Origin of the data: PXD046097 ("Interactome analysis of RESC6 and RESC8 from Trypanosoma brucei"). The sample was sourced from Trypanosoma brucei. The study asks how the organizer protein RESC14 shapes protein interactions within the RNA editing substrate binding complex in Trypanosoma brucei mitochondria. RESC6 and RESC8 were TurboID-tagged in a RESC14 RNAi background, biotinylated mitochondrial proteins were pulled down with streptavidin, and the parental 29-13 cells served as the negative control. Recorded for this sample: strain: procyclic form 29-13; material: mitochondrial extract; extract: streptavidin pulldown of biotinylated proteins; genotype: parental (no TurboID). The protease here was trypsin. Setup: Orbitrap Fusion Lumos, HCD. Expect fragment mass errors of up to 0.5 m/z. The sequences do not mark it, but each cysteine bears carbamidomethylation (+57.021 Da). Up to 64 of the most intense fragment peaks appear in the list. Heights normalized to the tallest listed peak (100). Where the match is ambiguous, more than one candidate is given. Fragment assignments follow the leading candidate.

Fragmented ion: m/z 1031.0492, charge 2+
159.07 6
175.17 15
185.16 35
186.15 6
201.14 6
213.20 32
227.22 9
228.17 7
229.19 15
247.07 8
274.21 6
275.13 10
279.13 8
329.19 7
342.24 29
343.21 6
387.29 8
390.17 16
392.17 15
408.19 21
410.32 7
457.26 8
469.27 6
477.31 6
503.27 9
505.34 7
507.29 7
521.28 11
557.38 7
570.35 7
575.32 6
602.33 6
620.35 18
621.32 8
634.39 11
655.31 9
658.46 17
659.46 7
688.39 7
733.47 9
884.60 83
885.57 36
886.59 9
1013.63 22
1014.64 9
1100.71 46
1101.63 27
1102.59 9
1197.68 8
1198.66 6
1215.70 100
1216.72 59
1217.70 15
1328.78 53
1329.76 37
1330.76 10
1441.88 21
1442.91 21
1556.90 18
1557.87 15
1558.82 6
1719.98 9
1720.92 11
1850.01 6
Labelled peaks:
y1 +R	175.17
y2 +V	274.21
y3 +L	387.29
y5 +GL	557.38
y6 +T	658.46
y8 +PE	884.60
y9 +E	1013.63
y9(2+)	507.29
y10 +S	1100.71
y11 +D	1215.70
y12 +I	1328.78
y13 +L	1441.88
y14 +D	1556.90
y15 +Y	1719.98
b2 +LV	213.20
b3 +E	342.24
b4 +Y	505.34
b5 +D	620.35
b6 +L	733.47
y11-H2O	1197.68
b5-H2O	602.33
a2	185.16
a4	477.31
b5 iso1	621.32
y6 iso1	659.46
y8 iso1	885.57
y9 iso1	1014.64
y10 iso1	1101.63
y11 iso1	1216.72
y12 iso1	1329.76
y13 iso1	1442.91
y14 iso1	1557.87
y15 iso1	1720.92
Peptide matches: {"LVEYDLIDSEPETGLLVR": "99%"}
Formula: C92H149N21O32
Monoisotopic mass: 2060.0678 Da
Precursor error: +7.8 ppm
Cleavages seen: 14 of 17
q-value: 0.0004
Organism: Trypanosoma brucei
Order not fixed by the main ion series: L1-V2, P11-E12, G14-L15